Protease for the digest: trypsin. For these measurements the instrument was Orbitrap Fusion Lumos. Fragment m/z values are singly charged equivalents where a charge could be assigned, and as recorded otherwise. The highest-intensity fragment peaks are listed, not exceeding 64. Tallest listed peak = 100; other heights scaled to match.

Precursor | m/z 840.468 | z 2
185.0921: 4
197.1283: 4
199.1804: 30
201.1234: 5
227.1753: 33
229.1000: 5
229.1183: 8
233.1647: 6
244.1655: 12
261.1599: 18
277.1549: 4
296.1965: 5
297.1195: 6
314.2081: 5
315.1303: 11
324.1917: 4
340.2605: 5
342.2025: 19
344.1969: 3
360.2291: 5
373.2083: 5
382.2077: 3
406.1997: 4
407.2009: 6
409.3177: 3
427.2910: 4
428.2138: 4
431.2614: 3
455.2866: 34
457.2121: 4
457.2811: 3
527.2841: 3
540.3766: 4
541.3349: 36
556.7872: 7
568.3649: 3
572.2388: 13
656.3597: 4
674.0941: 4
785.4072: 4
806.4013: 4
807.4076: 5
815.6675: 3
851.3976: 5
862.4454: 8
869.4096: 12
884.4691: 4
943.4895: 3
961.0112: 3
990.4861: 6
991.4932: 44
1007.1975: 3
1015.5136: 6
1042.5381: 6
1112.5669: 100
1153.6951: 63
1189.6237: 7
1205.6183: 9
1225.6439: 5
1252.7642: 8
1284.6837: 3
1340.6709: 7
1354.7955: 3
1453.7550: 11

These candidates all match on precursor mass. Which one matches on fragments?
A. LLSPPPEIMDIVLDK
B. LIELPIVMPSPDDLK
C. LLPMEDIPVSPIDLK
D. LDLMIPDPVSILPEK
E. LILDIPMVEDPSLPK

Answer: E
Matched b and y fragment ions: 3 for A, 2 for B, 3 for C, 3 for D and 15 for E.

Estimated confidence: confident
Fragment assignments: 244.17 -> y2 | 541.33 -> y5 | 656.36 -> y6 | 785.41 -> y7 | 884.47 -> y8 | 1015.51 -> y9 | 1112.57 -> y10 | 556.79 -> y10++ | 1225.64 -> y11 | 1340.67 -> y12 | 1453.76 -> y13 | 227.18 -> b2 | 340.26 -> b3 | 455.29 -> b4 | 568.36 -> b5 | 199.18 -> a2 | 427.29 -> a4 | 540.38 -> a5 | 185.09 -> int(PS) | 201.12 -> int(SL) | 229.10 -> int(PM) | 229.12 -> int(LD) | 342.20 -> int(ILD) | 457.21 -> int(DIPM) | 572.24 -> int(PMVED)